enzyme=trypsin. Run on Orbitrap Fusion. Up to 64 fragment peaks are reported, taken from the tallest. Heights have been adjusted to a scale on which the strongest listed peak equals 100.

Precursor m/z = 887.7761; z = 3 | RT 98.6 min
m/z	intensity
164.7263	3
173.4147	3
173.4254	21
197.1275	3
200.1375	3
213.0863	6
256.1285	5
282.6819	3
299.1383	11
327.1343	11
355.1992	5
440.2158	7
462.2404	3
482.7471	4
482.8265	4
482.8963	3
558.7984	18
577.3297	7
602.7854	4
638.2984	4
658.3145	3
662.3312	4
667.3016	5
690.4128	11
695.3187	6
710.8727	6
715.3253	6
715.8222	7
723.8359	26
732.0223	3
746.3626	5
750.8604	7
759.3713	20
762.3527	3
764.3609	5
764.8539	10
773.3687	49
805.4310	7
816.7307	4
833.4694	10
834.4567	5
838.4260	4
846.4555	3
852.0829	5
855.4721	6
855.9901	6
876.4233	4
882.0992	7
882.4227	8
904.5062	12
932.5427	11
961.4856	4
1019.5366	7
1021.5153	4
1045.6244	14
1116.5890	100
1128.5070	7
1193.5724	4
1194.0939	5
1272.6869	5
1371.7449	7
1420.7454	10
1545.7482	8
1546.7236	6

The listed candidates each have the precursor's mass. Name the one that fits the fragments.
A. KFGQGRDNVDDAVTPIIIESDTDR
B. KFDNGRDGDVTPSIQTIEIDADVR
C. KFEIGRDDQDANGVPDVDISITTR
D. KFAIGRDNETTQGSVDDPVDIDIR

Option C.

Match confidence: near certain
Interpreted peaks: [(1116.5890, "y10"), (773.3687, "b14^2"), (723.8359, "b13^2"), (558.7984, "y10^2"), (904.5062, "y8"), (690.4128, "y6"), (764.8539, "b14-NH3^2"), (1545.7482, "b14"), (715.8222, "b13-NH3^2 13C"), (805.4310, "y7"), (1019.5366, "y9"), (882.0992, "prec-NH3^3"), (577.3297, "y5"), (213.0863, "int. PD"), (695.3187, "b12^2"), (715.3253, "b13-NH3^2"), (764.3609, "b14-H2O^2"), (1272.6869, "y12"), (638.2984, "b11^2"), (602.7854, "b10^2"), (1193.5724, "b22^2"), (961.4856, "b8"), (197.1275, "int. VP"), (846.4555, "b7")]